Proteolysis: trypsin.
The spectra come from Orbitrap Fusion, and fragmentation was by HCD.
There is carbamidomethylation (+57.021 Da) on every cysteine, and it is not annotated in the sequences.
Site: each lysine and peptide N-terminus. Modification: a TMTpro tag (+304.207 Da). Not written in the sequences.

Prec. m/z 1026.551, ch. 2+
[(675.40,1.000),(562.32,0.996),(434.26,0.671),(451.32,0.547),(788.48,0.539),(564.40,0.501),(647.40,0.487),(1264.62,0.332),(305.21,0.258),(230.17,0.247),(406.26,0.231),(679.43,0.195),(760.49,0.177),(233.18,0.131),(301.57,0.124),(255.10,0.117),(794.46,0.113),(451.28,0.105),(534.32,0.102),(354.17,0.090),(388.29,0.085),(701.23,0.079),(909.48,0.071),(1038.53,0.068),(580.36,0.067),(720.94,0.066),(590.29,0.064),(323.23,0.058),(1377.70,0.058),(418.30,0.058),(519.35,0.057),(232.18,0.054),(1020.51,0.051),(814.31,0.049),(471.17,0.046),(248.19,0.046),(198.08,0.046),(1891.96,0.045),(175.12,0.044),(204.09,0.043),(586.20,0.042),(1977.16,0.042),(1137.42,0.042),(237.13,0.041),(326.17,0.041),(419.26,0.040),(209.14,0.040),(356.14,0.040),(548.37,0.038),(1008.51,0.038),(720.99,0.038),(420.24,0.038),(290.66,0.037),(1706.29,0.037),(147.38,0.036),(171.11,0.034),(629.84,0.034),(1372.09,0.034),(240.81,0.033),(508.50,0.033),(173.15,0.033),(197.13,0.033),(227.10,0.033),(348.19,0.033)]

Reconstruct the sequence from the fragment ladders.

The neutral mass calculated from the precursor m/z 1026.551 and charge 2+ is 2051.087 Da.

The y series goes from the C-terminus, and its starting value is water plus a proton (19.018):
y1 451.32: +432.30 = K(+304.21)
y2 564.40: +113.08 = L/I
y3 679.43: +115.03 = D
y4 794.46: +115.03 = D
y5 909.48: +115.02 = D
y6 1038.53: +129.05 = E
y8 1264.62: +226.09 = a gap that could be E + P
y9 1377.70: +113.08 = L/I
Step from the last y ion to MH+: 674.39 = residues left unassigned

b ions: N-terminus first, starting mass one proton (1.007):
b1 434.26: +433.25 = E with the terminal +304.21
b2 562.32: +128.06 = Q
b3 675.40: +113.08 = L/I
b4 788.48: +113.08 = L/I

Sequence with mass gaps: EQLL[gap 226.09]EDDDLK. Leu and Ile weigh the same, so both are written L.

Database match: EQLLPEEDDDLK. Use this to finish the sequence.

- PE: calculated 226.095, observed 226.09
The peptide's calculated mass is 2051.092 Da.

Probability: 99%
Identified fragments:
227.10	internal PE
305.21	tag ion
356.14	internal PEE
406.26	a1
434.26	b1
451.32	y1
471.17	internal PEED
534.32	a2
562.32	b2
564.40	y2
586.20	internal PEEDD
647.40	a3
675.40	b3
679.43	y3
701.23	internal PEEDDD
760.49	a4
788.48	b4
794.46	y4
909.48	y5
1020.51	y6-H2O
1038.53	y6
1264.62	y8
1377.70	y9